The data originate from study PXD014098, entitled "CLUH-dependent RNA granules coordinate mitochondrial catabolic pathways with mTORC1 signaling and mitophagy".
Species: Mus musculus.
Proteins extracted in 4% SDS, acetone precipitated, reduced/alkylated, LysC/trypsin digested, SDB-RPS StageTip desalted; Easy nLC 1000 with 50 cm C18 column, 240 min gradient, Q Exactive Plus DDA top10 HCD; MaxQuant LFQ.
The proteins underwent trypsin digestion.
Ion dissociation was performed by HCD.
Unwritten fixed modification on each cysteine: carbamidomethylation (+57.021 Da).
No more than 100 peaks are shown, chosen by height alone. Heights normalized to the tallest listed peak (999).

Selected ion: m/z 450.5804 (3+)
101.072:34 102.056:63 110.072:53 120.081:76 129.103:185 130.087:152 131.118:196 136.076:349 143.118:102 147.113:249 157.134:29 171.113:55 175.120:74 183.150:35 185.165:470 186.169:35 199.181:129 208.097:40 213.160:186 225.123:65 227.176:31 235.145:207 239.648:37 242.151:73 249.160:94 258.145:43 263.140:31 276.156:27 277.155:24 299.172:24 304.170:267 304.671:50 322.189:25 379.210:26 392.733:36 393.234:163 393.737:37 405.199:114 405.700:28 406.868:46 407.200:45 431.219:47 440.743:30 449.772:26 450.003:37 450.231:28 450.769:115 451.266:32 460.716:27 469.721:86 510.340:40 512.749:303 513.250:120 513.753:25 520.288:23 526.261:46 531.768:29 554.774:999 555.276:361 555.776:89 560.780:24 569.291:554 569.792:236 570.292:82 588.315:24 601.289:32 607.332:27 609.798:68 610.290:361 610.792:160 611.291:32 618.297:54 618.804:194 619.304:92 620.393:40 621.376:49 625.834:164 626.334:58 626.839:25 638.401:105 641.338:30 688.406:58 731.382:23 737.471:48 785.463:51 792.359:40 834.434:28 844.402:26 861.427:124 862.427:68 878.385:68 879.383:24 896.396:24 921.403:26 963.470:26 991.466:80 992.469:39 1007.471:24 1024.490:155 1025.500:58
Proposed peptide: VLIYSRPNMEK - 0.99
Calculated mass: 1348.7173 Da
Cleavages seen: 7 of 10
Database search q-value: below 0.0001
Protein match: Acyl-CoA synthetase short-chain family member 3, mitochondrial (Acss3, Q14DH7)
Taxon: Mus musculus
Neutral mass: 1348.719 Da
Marked peaks:
* 102.056 = Imm-E
* 129.103 = y1-H2O
* 130.087 = y1-NH3
* 136.076 = Imm-Y
* 147.113 = y1
* 185.165 = a2
* 186.169 = a2 M+1
* 213.160 = b2
* 258.145 = y2-H2O
* 276.156 = y2
* 431.219 = y7^2+
* 512.749 = y8^2+
* 513.250 = y8^2+ M+1
* 513.753 = y8^2+ M+2
* 520.288 = int(IYSR)
* 560.780 = y9-NH3^2+
* 569.291 = y9^2+
* 569.792 = y9^2+ M+1
* 570.292 = y9^2+ M+2
* 618.297 = y5
* 625.834 = y10^2+
* 626.334 = y10^2+ M+1
* 626.839 = y10^2+ M+2
* 844.402 = y7-NH3
* 861.427 = y7
* 862.427 = y7 M+1
* 1007.471 = y8-NH3
* 1024.490 = y8
* 1025.500 = y8 M+1